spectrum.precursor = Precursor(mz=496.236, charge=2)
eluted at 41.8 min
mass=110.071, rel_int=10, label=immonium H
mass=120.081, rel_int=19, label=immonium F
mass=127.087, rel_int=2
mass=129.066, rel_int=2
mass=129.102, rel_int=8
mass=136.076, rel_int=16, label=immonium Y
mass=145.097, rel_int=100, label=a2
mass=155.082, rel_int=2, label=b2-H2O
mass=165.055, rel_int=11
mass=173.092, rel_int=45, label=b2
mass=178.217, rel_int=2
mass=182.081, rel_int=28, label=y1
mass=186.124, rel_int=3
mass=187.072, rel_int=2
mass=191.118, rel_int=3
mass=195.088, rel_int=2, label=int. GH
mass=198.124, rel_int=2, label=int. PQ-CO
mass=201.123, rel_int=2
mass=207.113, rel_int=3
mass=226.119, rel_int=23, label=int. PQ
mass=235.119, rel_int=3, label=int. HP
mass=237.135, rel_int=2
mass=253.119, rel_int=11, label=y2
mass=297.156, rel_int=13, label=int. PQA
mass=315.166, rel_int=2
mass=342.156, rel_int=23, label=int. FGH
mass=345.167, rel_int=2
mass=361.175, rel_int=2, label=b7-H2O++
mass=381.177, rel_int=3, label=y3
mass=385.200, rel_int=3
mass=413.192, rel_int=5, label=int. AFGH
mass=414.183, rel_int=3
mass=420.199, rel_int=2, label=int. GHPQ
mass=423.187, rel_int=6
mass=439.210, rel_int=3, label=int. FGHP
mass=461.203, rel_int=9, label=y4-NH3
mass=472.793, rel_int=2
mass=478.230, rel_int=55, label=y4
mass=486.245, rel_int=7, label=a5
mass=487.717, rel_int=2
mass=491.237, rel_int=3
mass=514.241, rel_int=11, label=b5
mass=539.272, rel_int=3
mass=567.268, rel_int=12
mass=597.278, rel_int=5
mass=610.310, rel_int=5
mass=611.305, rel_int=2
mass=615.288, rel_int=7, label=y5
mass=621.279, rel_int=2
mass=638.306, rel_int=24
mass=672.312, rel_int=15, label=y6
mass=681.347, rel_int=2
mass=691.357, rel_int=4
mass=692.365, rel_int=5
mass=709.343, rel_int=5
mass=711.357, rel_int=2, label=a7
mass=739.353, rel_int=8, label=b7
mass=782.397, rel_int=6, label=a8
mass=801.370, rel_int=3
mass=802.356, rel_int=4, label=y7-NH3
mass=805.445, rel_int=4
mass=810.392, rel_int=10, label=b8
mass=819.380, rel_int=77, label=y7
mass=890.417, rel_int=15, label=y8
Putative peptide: TAFGHPQAY (prob. 99%)
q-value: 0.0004 | Protein match: Sorting nexin-9 (SNX9, Q9Y5X1) | Position in protein: 146-154 | Taxon: Homo sapiens | Order not fixed by the main ion series: none

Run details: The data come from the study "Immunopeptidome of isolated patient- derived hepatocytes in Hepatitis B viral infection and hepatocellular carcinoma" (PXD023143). The analysed material came from Homo sapiens. Conditions of this sample: extract: HLA-I bound peptides (immunoprecipitation). The peptides were analyzed without enzymatic digestion. Instrument: Orbitrap Fusion Lumos (fragmentation by HCD).